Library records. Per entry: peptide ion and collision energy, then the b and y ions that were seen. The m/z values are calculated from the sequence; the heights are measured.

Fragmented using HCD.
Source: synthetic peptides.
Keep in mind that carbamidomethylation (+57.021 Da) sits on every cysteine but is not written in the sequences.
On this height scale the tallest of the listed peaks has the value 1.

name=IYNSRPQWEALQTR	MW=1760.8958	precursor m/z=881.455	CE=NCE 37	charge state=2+
Peak	m/z	height	annotation
1	1128.580	1.00	y9
2	175.119	0.42	y1
3	588.346	0.32	y5
4	634.331	0.31	b5
5	1174.564	0.22	b9
6	277.155	0.21	b2
7	903.468	0.20	y7
8	859.442	0.17	b7
9	1245.601	0.16	b10
10	717.389	0.11	y6
11	276.167	0.11	y2
12	1358.685	0.10	b11
13	391.198	0.09	b3
14	1031.527	0.07	y8
15	517.309	0.07	y4
16	404.225	0.06	y3
17	686.360	0.06	y11^2+
18	587.786	0.06	b9^2+
19	623.304	0.06	b10^2+
20	1045.521	0.05	b8
21	1486.744	0.04	b12
22	564.793	0.04	y9^2+
23	743.381	0.04	y12^2+
24	824.913	0.03	y13^2+
25	743.875	0.03	b12^2+
26	642.844	0.03	y10^2+
27	478.230	0.02	b4
28	1587.791	0.02	b13
END

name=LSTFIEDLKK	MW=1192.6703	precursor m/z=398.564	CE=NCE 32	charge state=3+
Peak	m/z	height	annotation
1	745.445	1.00	y6
2	632.361	0.96	y5
3	892.514	0.48	y7
4	275.208	0.39	y2
5	388.292	0.37	y3
6	503.319	0.36	y4
7	147.113	0.30	y1
8	201.123	0.28	b2
9	446.761	0.23	y7^2+
10	194.650	0.15	y3^2+
11	373.226	0.12	y6^2+
12	497.284	0.09	y8^2+
13	449.239	0.06	b4
14	540.800	0.06	y9^2+
END

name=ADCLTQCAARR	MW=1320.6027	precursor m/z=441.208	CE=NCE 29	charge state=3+
Peak	m/z	height	annotation
1	568.277	1.00	y9^2+
2	431.719	0.87	y7^2+
3	488.261	0.63	y8^2+
4	625.790	0.46	y10^2+
5	187.071	0.14	b2
6	175.119	0.13	y1
7	347.102	0.12	b3
8	381.195	0.11	y6^2+
9	317.166	0.04	y5^2+
10	633.325	0.01	y5
END

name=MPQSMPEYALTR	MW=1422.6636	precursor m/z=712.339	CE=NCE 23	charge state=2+
Peak	m/z	height	annotation
1	849.446	1.00	y7
2	646.819	0.69	y11^2+
3	575.232	0.32	b5
4	1067.519	0.30	y9
5	444.191	0.15	b4
6	1195.578	0.13	y10
7	357.159	0.12	b3
8	980.487	0.11	y8
9	598.292	0.09	y10^2+
10	229.101	0.07	b2
11	425.227	0.04	y7^2+
12	672.284	0.04	b6
13	623.351	0.04	y5
14	460.288	0.03	y4
15	276.167	0.03	y2
16	175.119	0.03	y1
17	1292.630	0.02	y11
18	389.251	0.02	y3
END

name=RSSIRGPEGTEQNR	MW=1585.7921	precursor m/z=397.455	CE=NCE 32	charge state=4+
Peak	m/z	height	annotation
1	442.241	1.00	b8^2+
2	470.752	0.94	b9^2+
3	329.193	0.85	b6^2+
4	417.220	0.83	y3
5	546.263	0.44	y4
6	289.162	0.38	y2
7	175.119	0.26	y1
8	521.275	0.25	b10^2+
9	300.682	0.19	b5^2+
10	585.797	0.15	b11^2+
11	377.720	0.12	b7^2+
12	331.172	0.08	b3
13	444.257	0.06	b4
14	704.332	0.03	y6
15	647.311	0.02	y5
16	347.853	0.02	b10^3+
17	244.140	0.02	b2
18	600.358	0.02	b5
END

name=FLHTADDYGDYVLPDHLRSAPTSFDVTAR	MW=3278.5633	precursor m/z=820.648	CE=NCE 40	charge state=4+
Peak	m/z	height	annotation
1	779.410	1.00	y14^2+
2	446.272	0.90	y4
3	885.450	0.90	y16^2+
4	175.119	0.59	y1
5	398.219	0.56	b3
6	1135.469	0.48	b10
7	993.500	0.30	y9
8	941.992	0.30	y17^2+
9	800.357	0.30	b7
10	1151.569	0.24	y11
11	561.299	0.20	y5
12	499.266	0.19	b4
13	991.526	0.19	y18^2+
14	795.382	0.19	b21^3+
15	795.400	0.19	y7
16	685.330	0.17	b6
17	1298.532	0.14	b11
18	708.367	0.14	y6
19	1064.537	0.13	y10
20	347.204	0.11	y3
21	963.421	0.11	b8
22	836.924	0.10	y15^2+
23	570.303	0.10	b5
24	896.447	0.09	y8
25	1073.058	0.08	y19^2+
26	710.881	0.08	y13^2+
27	654.339	0.07	y12^2+
28	1108.524	0.05	b19^2+
29	246.156	0.05	y2
30	497.254	0.04	y9^2+
31	568.238	0.04	b10^2+
32	261.160	0.04	b2
END

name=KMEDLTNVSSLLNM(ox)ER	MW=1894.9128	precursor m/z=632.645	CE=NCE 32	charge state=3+
Peak	m/z	height	annotation
1	678.324	1.00	y5
2	832.387	0.93	b7
3	565.240	0.85	y4
4	965.472	0.61	y8
5	878.440	0.50	y7
6	617.296	0.32	b5
7	791.408	0.27	y6
8	931.455	0.23	b8
9	718.344	0.21	b6
10	175.119	0.19	y1
11	504.212	0.18	b4
12	1105.519	0.14	b10
13	451.197	0.11	y3
14	466.231	0.11	b8^2+
15	304.162	0.10	y2
16	1018.487	0.09	b9
17	339.666	0.08	y5^2+
18	1218.604	0.07	b11
19	389.185	0.06	b3
20	416.697	0.05	b7^2+
21	509.747	0.05	b9^2+
22	553.263	0.05	b10^2+
23	359.676	0.05	b6^2+
24	666.347	0.05	b12^2+
25	1064.541	0.04	y9
26	884.416	0.03	y15^2+
27	483.240	0.03	y8^2+
END

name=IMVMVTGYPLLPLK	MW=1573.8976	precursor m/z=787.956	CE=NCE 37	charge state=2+
Peak	m/z	height	annotation
1	245.132	1.00	b2
2	357.250	1.00	y3
3	344.200	0.53	b3
4	680.471	0.42	y6
5	1001.603	0.26	y9
6	470.334	0.20	y4
7	147.113	0.14	y1
8	1100.671	0.13	y10
9	900.555	0.13	y8
10	260.197	0.10	y2
11	1231.712	0.08	y11
12	843.534	0.07	y7
13	475.241	0.06	b4
14	1330.780	0.04	y12
15	583.418	0.01	y5
END

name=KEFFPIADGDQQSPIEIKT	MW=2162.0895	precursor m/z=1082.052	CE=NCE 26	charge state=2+
Peak	m/z	height	annotation
1	552.282	1.00	b4
2	248.160	0.47	y2
3	948.483	0.47	b8
4	901.933	0.39	b16^2+
5	700.424	0.36	y6
6	1215.622	0.32	y11
7	405.213	0.32	b3
8	762.419	0.29	b6
9	833.456	0.26	b7
10	361.245	0.25	y3
11	958.475	0.25	b17^2+
12	806.415	0.24	y15^2+
13	1120.531	0.22	b10
14	1022.523	0.20	b18^2+
15	787.456	0.20	y7
16	1043.573	0.18	y9
17	258.145	0.18	b2
18	490.287	0.16	y4
19	879.949	0.14	y16^2+
20	1463.680	0.14	b13
21	1401.686	0.13	y13
22	1611.822	0.12	y15
23	1330.649	0.11	y12
24	837.412	0.09	b15^2+
25	1376.648	0.08	b12
26	915.515	0.07	y8
27	732.344	0.06	b13^2+
28	953.483	0.05	y17^2+
29	649.334	0.04	b5
30	780.870	0.04	b14^2+
END

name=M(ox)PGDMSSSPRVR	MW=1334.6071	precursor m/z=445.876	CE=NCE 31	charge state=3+
Peak	m/z	height	annotation
1	546.267	1.00	y10^2+
2	594.793	0.90	y11^2+
3	394.722	0.72	y7^2+
4	460.243	0.68	y8^2+
5	517.756	0.31	y9^2+
6	175.119	0.24	y1
7	351.206	0.11	y6^2+
8	245.095	0.06	b2
9	307.690	0.05	y5^2+
10	264.174	0.04	y4^2+
11	527.341	0.04	y4
12	701.405	0.03	y6
13	274.187	0.03	y2
14	614.373	0.01	y5
15	417.144	0.01	b4
END

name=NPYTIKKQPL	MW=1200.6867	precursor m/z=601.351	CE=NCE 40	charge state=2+
Peak	m/z	height	annotation
1	229.155	1.00	y2
2	375.166	0.13	b3
3	613.403	0.09	y5
4	212.103	0.08	b2
5	544.329	0.06	y9^2+
6	132.102	0.06	y1
7	476.214	0.06	b4
8	827.535	0.06	y7
9	485.308	0.06	y4
10	726.487	0.04	y6
11	495.803	0.04	y8^2+
12	973.547	0.04	b8
13	357.213	0.03	y3
14	414.271	0.02	y7^2+
15	845.488	0.02	b7
16	589.298	0.01	b5
17	363.747	0.01	y6^2+
18	717.393	0.01	b6
END

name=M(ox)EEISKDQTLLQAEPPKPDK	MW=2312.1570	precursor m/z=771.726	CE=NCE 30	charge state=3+
Peak	m/z	height	annotation
1	681.393	1.00	y6
2	881.473	0.37	y8
3	1009.531	0.23	y9
4	359.193	0.18	y3
5	147.113	0.16	y1
6	406.128	0.16	b3
7	596.282	0.16	b10^2+
8	277.085	0.15	b2
9	810.436	0.15	y7
10	897.983	0.14	y16^2+
11	752.372	0.14	b13^2+
12	539.740	0.13	b9^2+
13	652.824	0.11	b11^2+
14	1122.615	0.10	y10
15	1304.640	0.10	b11
16	1019.047	0.10	y18^2+
17	341.200	0.09	y6^2+
18	1191.556	0.09	b10
19	716.853	0.09	b12^2+
20	519.212	0.09	b4
21	584.340	0.07	y5
22	849.366	0.07	b7
23	505.269	0.06	y9^2+
24	954.525	0.06	y17^2+
END